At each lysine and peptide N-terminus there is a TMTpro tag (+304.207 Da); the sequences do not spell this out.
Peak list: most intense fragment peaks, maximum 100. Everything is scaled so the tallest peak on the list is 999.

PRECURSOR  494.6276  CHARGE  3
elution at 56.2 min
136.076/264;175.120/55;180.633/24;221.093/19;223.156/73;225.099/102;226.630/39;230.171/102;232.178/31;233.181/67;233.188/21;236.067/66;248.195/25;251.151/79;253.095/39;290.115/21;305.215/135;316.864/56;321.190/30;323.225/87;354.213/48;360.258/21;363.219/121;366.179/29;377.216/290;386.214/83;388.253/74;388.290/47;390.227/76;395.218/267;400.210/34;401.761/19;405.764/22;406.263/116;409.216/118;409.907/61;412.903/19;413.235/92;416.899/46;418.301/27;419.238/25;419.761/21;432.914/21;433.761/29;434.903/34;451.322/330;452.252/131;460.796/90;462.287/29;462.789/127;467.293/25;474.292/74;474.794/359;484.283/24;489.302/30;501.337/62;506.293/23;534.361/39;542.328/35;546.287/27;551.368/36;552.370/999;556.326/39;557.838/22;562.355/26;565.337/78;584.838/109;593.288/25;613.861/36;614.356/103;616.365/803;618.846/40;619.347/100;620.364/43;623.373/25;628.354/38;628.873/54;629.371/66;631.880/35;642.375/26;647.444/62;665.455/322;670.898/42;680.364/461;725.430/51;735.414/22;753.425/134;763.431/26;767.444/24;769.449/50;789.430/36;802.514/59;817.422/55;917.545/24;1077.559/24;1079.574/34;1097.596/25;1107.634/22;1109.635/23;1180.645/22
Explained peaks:
* 305.215 = intact tag
* 366.179 = int LDH
* 400.210 = b4-H2O++
* 401.761 = y4++
* 409.216 = b4++
* 451.322 = y1
* 452.252 = b1
* 501.337 = b2-CH4SO
* 534.361 = y2-H2O
* 552.370 = y2
* 565.337 = b2
* 616.365 = b3-CH4SO
* 647.444 = y3-H2O
* 665.455 = y3
* 680.364 = b3
* 753.425 = b4-CH4SO
* 789.430 = a4
* 802.514 = y4
* 817.422 = b4
* 917.545 = y5
Best hit: M(ox)LDHLTK, 99%
Chemical formula: C53[13C]14H114N12[15N]4O18S; Calculated monoisotopic mass: 1480.8569 Da; Precursor mass error: +2.8 ppm; Intensity explained: 45%; Bonds covered: 6 of 6; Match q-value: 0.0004

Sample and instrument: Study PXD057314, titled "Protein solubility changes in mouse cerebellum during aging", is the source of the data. Taxonomy: Mus musculus. Sample details: run type: fraction series; material: cerebellum; fraction: 20. Proteolysis was carried out with trypsin. MS2 spectra: HCD, acquired on Orbitrap Exploris 480.